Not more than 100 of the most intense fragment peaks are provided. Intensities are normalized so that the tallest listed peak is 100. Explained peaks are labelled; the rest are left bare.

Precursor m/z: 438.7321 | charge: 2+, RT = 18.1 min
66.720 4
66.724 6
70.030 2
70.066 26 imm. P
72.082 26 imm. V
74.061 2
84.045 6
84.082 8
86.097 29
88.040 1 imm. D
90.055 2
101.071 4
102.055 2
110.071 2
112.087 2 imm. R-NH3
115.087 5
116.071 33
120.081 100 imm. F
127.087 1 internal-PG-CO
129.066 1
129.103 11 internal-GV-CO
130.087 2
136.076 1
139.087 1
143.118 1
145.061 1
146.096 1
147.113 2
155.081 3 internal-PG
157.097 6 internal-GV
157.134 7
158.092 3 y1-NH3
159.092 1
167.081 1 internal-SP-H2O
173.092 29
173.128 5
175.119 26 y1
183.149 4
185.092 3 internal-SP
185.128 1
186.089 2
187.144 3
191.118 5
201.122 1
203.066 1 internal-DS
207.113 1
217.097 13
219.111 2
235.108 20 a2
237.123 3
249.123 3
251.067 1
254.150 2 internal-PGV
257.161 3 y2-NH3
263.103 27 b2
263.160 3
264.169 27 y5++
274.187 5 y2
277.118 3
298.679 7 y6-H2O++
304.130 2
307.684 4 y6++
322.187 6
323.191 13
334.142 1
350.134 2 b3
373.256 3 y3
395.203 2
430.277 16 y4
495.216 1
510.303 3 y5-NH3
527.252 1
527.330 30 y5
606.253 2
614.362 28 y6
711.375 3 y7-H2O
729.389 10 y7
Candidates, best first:
1. FDSPGVVR (0.99)
Modifications: none
Elemental formula: C39H61N11O12
Protein: TonB-dependent receptor (MXAN_7331, Q1CVX9)
Species: Myxococcus xanthus
Precursor neutral mass: 875.450 Da
Residues whose order the peaks leave open: none

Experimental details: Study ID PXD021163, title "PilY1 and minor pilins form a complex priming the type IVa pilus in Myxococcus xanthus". The analysed material came from Myxococcus xanthus DK 1622. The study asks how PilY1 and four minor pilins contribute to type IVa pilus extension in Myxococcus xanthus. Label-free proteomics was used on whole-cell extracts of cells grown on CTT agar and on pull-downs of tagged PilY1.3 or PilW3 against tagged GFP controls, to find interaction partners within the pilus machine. The sample: strain: DK1622 derivative. Protease: trypsin. The mass spectrometer was Q Exactive.